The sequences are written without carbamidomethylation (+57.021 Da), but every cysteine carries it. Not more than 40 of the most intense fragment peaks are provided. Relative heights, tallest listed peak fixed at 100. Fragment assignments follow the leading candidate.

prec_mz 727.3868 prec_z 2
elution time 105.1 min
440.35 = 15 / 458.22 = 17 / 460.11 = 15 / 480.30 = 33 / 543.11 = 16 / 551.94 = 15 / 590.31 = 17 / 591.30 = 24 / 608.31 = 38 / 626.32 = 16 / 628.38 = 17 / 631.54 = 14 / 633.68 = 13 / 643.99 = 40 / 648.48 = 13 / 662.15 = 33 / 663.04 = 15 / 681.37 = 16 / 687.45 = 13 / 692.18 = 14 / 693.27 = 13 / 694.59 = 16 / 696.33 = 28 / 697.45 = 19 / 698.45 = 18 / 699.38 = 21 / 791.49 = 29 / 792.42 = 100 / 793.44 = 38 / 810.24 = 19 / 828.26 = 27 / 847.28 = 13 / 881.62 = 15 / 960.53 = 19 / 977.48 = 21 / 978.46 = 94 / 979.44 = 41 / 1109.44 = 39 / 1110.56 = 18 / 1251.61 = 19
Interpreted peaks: 480.30 [y4]; 608.31 [y5 +Q]; 792.42 [y7 +AL]; 978.46 [y8 +W]; 1109.44 [y9 +M]; 1251.61 [y11 +AA]; 626.32 [y11^2]; 662.15 [b6]; 590.31 [y5-H2O]; 960.53 [y8-H2O]; 458.22 [b5-H2O]; 828.26 [b8-H2O]; 591.30 [y5-NH3 or y10^2]; 663.04 [b6 iso1]; 793.44 [y7 iso1]; 979.44 [y8 iso1]; 1110.56 [y9 iso1]
Suggested sequence: TTAAMWALQTVEK(+4.03) 99%
PTMs: a SILAC label on K13 | Error: +0.4 ppm | Intensity explained: 59% | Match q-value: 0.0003 | Protein: Transmembrane protein 205 (TMEM205, Q6UW68) | Residues: 110-122 | Protein's organism: Homo sapiens | Observed mass: 1452.759 Da | Residues whose order the peaks leave open: A7-L8, T10-K13

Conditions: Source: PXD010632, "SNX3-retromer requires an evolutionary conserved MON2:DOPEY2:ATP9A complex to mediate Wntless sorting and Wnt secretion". The sample is from Homo sapiens. Sample conditions: strain: RPE-1; material: cell lysate; extract: GFP nanotrap immunoprecipitation; silac channels: GFP (light), GFP-SNX3 (medium), GFP-SNX12 (heavy). Proteins were proteolysed with trypsin. Precursors were fragmented using CID; instrument: LTQ Orbitrap Velos. Fragment tolerance: 0.5 m/z.